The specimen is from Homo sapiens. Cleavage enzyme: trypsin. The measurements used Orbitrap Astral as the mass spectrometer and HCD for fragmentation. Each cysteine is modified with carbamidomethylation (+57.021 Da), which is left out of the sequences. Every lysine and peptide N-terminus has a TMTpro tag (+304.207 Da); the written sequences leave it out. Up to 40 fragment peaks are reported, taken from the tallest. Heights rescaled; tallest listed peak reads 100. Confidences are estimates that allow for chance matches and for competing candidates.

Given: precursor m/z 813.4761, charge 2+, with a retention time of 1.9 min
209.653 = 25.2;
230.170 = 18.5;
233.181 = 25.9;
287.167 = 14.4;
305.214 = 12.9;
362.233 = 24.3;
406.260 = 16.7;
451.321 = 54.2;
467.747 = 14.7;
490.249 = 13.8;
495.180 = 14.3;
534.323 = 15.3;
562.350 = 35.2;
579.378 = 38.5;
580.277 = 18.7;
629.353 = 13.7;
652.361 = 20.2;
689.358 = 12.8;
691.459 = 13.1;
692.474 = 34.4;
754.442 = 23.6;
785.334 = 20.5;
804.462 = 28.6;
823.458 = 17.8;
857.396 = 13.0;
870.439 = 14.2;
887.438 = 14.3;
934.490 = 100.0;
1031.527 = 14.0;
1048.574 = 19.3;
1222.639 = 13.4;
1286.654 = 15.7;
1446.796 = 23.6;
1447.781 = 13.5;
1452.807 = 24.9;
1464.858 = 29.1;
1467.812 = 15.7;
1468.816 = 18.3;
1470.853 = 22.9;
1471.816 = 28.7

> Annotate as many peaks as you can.
- y1 +K, 451.321
- y2 +Q, 579.378
- y3 +I, 692.474
- b1 +T, 406.260
- b2 +Q, 534.323
- b6, 934.490
- y2-NH3, 562.350
- prec-H2O^2, 804.462
- whole tag, 305.214

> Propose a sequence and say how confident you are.
TQGTNQIQK (confident)

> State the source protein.
SURP and G-patch domain-containing protein 2 (SUGP2, Q8IX01), residues 265 to 273.

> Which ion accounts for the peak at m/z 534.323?
The peak at m/z 534.323 is b2: the first 2 residues (TQ), charge 1+.